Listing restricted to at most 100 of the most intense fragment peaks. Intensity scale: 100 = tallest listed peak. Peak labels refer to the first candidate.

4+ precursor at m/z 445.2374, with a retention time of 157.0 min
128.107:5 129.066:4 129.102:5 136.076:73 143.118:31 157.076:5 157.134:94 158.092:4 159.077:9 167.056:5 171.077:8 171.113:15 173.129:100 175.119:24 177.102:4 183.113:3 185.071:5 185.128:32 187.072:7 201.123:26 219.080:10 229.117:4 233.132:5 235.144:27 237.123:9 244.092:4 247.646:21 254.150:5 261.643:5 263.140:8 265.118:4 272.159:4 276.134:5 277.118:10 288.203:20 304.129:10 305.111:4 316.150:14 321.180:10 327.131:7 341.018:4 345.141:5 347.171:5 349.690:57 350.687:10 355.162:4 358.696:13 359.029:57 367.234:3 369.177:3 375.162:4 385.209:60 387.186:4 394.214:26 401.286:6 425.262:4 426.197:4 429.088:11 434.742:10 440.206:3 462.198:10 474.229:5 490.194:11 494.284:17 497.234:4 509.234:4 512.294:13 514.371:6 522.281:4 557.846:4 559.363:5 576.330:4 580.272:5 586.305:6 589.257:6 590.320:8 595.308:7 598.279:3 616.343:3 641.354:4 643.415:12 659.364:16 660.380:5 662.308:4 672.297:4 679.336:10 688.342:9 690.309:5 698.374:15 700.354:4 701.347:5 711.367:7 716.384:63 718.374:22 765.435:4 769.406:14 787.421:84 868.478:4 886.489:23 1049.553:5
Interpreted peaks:
175.119 y1 +R
288.203 y2 +L
425.262 y3 +H
512.294 y4 +S
659.364 y5 +F
716.384 y6 +G
358.696 y6++
787.421 y7 +A
394.214 y7++
886.489 y8 +V
1049.553 y9 +Y
185.128 b2 +AL
272.159 b3 +S
158.092 y1-NH3
494.284 y4-H2O
247.646 y4-H2O++
641.354 y5-H2O
321.180 y5-H2O++
698.374 y6-H2O
349.690 y6-H2O++
769.406 y7-H2O
385.209 y7-H2O++
868.478 y8-H2O
434.742 y8-H2O++
595.308 y11-H2O++
688.342 y13-H2O++
254.150 b3-H2O
367.234 b4-H2O
711.367 b8-H2O
157.134 a2
129.066 internal AG
143.118 internal VA-CO
159.077 internal GT
171.113 internal VA
173.129 internal LS-CO
183.113 internal LS-H2O
187.072 internal DA
201.123 internal LS
229.117 internal ID
235.144 internal YV-CO
237.123 internal TY-CO
244.092 internal DAG
263.140 internal YV
265.118 internal TY
276.134 internal AGF
316.150 internal SID
345.141 internal DAGT
387.186 internal SIDA
136.076 immonium Y
Suggested sequence: ALSIDAGTYVAGFSHLR [firm, 99%]
PTMs: none
Elemental formula: C80H124N22O24
Bond coverage: 11 of 16
Order not fixed by the main ion series: A1-L2, I4-T8

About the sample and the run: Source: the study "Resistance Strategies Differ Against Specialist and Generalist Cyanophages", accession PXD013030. The sample: organism: Synechococcus; treatment: cyanophage infection. The protein sample was treated with trypsin for digestion. Instrument = Q Exactive; fragmentation = HCD.